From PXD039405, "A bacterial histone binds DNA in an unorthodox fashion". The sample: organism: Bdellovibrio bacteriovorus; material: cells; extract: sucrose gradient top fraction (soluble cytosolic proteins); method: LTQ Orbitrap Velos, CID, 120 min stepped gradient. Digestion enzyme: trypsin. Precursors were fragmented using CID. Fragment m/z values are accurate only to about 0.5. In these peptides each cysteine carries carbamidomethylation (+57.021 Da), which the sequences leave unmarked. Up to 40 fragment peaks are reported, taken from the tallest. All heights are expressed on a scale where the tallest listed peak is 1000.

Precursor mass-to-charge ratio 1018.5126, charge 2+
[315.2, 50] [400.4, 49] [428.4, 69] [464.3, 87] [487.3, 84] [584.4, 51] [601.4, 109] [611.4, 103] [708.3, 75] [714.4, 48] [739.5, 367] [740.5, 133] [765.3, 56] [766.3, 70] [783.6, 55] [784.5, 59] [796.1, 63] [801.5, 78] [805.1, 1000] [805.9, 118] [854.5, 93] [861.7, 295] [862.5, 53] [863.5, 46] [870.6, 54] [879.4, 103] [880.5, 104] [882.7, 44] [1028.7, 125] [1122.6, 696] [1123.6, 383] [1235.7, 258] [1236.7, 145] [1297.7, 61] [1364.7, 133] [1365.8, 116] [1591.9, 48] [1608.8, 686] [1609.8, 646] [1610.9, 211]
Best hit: SLNLPFELNPGDGAFYGPK [secure, 99%]
Theoretical neutral mass: 2035.0051 Da
Error: +2.7 ppm
Bond coverage: 10 of 18
Source protein: Threonine--tRNA ligase (thrS, Q6MML0)
Position in protein: 455-473
Organism: Bdellovibrio bacteriovorus
Order not fixed by the main ion series: S1-N3, P5-F6, P10-G11, G13-A14, Y16-K19
Peak annotations:
464.3 y4
611.4 y5 +F
739.5 y7 +GA
854.5 y8 +D
1122.6 y11 +NPG
1235.7 y12 +L
1364.7 y13 +E
1608.8 y15 +PF
805.1 y15^2
861.7 y16^2 +L
315.2 b3 +SLN
428.4 b4 +L
801.5 b7 +PFE
1028.7 b9 +LN
1297.7 b12 +PGD
1591.9 y15-NH3
796.1 y15-H2O^2
783.6 b7-H2O
784.5 b7-NH3
400.4 a4
740.5 y7 isotope
1123.6 y11 isotope
1236.7 y12 isotope
1365.8 y13 isotope
1609.8 y15 isotope